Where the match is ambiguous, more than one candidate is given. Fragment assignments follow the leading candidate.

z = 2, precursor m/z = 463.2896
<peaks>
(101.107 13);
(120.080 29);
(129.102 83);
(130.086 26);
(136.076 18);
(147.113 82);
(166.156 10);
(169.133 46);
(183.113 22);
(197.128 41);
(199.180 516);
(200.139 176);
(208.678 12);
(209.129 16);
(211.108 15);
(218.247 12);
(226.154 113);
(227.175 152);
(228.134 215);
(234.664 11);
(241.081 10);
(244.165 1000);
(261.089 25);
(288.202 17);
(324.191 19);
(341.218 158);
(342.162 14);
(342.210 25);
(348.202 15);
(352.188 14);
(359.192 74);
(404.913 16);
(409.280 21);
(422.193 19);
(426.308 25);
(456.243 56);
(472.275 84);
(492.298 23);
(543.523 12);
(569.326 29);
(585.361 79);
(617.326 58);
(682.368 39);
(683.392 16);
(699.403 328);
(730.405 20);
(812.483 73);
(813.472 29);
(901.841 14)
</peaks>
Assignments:
y1 +K: 147.113
y2 +P: 244.165
y3 +D: 359.192
y4 +L: 472.275
y5 +I: 585.361
y6 +N: 699.403
y7 +L: 812.483
b2 +LL: 227.175
b3 +N: 341.218
y1-H2O: 129.102
y1-NH3: 130.086
y2-H2O: 226.154
y3-NH3: 342.162
b3-NH3: 324.191
a2: 199.180
LN-CO internal: 200.139
LN internal: 228.134
NILD internal: 456.243
imm(K): 101.107
Possible identities:
#1 LLNILDPK (99%)
Mods: none
Error: +0.2 ppm
Share of listed intensity explained: 83%
Bond coverage: 7 of 7
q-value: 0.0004
Observed mass: 924.565 Da
Order not shown by the fragments: none

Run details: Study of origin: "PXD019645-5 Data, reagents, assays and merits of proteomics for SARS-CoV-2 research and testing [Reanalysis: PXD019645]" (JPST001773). Peptides were generated by digestion with trypsin. Instrument = Orbitrap Fusion Lumos.